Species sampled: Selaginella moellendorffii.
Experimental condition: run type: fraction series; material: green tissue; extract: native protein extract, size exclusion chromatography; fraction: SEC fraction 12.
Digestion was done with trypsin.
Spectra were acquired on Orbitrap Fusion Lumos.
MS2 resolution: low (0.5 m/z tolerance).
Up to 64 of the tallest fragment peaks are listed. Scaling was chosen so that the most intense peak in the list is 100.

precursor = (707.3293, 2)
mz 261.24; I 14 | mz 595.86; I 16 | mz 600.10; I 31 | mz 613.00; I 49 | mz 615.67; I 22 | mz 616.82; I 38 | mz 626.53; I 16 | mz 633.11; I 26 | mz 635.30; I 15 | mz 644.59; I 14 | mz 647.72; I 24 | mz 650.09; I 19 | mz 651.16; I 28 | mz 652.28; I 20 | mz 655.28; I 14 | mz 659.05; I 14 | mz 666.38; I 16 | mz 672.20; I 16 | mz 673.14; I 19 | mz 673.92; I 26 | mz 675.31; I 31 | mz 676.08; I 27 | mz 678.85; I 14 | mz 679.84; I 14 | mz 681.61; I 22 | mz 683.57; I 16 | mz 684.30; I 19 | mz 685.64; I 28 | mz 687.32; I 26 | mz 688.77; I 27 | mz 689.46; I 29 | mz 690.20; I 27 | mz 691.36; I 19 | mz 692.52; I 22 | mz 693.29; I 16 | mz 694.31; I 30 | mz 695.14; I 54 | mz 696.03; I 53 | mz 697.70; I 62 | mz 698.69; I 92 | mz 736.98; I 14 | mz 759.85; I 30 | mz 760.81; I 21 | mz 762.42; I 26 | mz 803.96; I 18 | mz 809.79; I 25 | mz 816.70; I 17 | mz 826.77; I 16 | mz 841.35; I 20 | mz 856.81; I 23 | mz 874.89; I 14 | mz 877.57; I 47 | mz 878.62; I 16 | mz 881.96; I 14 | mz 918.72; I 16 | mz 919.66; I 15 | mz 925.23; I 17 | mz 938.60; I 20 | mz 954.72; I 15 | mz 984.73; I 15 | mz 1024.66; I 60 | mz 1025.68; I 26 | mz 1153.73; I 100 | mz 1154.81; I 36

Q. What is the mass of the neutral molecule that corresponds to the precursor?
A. Applying (m/z − 1.00728) × 2 yields 1412.644 Da.

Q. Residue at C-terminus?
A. R (arginine).

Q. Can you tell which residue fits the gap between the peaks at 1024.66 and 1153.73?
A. Between the peaks lies a gap of 129.07, matching glutamate (E), for which the residue mass is 129.04.

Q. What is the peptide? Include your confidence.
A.
1. IFEFDDETIER, 99%

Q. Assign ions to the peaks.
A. b2 (261.24) | y10++ (651.16) | parent-H2O++ (698.69) | y6 (762.42) | y7 (877.57) | y7 M+1 (878.62) | y8 (1024.66) | y8 M+1 (1025.68) | y9 (1153.73) | y9 M+1 (1154.81)

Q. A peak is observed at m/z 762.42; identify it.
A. m/z 762.42 corresponds to y6, i.e. the last 6 residues (DETIER), charge 1+.

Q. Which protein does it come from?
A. BAHD family acyltransferase, clade I (BAHDa2-2, D8QNG1), residues 233 to 243; it is shared, with other genes numbering 2.

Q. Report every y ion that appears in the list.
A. y6, y7, y8, y9 and y10.

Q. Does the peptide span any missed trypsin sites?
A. There are none.